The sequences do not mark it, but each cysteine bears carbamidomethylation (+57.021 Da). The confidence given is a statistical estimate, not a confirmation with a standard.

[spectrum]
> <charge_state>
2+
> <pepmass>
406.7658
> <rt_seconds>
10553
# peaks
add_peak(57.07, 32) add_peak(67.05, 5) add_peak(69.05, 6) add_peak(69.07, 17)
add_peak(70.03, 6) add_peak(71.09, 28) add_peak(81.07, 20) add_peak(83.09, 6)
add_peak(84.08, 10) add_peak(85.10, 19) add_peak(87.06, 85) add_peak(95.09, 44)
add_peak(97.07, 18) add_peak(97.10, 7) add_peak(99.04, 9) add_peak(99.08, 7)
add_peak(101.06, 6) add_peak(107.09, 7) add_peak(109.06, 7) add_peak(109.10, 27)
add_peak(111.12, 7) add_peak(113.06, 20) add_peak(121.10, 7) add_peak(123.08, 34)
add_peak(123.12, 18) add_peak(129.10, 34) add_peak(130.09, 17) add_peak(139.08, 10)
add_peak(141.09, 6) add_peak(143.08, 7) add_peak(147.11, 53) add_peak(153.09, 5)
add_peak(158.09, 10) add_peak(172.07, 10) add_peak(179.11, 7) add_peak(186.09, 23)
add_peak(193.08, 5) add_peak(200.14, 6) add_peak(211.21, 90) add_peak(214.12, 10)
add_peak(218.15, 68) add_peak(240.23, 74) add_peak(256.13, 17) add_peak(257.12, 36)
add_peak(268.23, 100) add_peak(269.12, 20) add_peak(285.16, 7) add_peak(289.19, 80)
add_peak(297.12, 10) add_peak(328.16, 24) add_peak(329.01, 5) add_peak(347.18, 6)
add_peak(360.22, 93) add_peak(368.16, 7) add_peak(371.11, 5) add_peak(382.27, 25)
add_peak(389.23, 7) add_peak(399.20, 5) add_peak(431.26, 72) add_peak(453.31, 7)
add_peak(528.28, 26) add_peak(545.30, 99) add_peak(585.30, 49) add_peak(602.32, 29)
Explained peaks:
147.11	y1 +K
218.15	y2 +A
289.19	y3 +A
360.22	y4 +A
431.26	y5 +A
545.30	y6 +N
268.23	b1 +[+210.1984]-G
382.27	b2 +N
453.31	b3 +A
129.10	y1-18
130.09	y1-17
200.14	y2-18
528.28	y6-17
240.23	a1
143.08	internal-AA
158.09	internal-NA-28
186.09	internal-NA
214.12	internal-AAA
257.12	internal-NAA
285.16	internal-AAAA
328.16	internal-NAAA
84.08	K-17 immonium
87.06	N immonium
Shortlist:
- [+210.1984]-GNAAAAK 90%
Modifications: myristoylation on the N-terminus; Chemical formula: C38H69N9O10; Theoretical neutral mass: 811.5167 Da; Error: +0.4 ppm; Matched intensity: 60%; Bond coverage: 6 of 6; From protein: cAMP-dependent protein kinase catalytic subunit alpha (Prkaca, P05132); Location: 2-8; Residues the ladder does not order: none

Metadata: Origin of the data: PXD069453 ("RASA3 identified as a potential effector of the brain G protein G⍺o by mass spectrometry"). Biological source: Mus musculus. Experimental condition: material: whole brain lysate immunoprecipitate; treatment: anti-Gαo IP, GDP; dose: 100 µM nucleotide; extract: gel plug in-gel tryptic digest. Digestion: trypsin. What were the spectra measured on? Q Exactive Plus.